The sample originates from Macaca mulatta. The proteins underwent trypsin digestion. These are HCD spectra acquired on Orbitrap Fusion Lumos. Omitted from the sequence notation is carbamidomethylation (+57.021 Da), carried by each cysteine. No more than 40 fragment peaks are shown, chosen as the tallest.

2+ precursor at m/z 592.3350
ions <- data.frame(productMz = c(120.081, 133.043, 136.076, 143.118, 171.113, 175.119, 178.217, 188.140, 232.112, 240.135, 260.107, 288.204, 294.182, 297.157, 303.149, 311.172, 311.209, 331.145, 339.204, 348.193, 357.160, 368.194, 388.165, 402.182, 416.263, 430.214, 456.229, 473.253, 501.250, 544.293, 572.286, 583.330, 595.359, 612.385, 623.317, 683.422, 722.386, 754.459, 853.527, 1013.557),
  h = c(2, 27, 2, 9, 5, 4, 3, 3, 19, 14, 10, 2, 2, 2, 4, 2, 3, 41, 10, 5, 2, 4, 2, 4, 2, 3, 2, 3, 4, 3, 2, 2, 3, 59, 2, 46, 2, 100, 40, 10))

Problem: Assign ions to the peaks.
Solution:
175.119: y1+ +R
288.204: y2+ +L
416.263: y3+ +Q
612.385: y5+ +PV
683.422: y6+ +A
754.459: y7+ +A
853.527: y8+ +V
1013.557: y9+ +C
171.113: b2+ +GL
331.145: b3+ +C
430.214: b4+ +V
501.250: b5+ +A
572.286: b6+ +A
595.359: y5-NH3+
143.118: a2+
303.149: a3+
473.253: a5+
544.293: a6+
583.330: prec-H2O++
232.112: internal-CV-CO
240.135: internal-AAP
260.107: internal-CV
339.204: internal-VAAP
402.182: internal-CVAA
133.043: immonium C(cam)

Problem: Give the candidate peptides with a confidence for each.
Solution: {"GLCVAAPVQLR": "99%"}

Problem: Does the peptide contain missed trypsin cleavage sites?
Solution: None.

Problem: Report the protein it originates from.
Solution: Complement C4-B preproprotein (C4B, H9YW54), residues 818 to 828 (not unique: other genes encoding it, 4).

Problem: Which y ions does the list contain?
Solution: y1, y2, y3, y5, y6, y7, y8 and y9.

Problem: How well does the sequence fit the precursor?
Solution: Since the calculated m/z is 592.3344, the error works out to +1.0 ppm.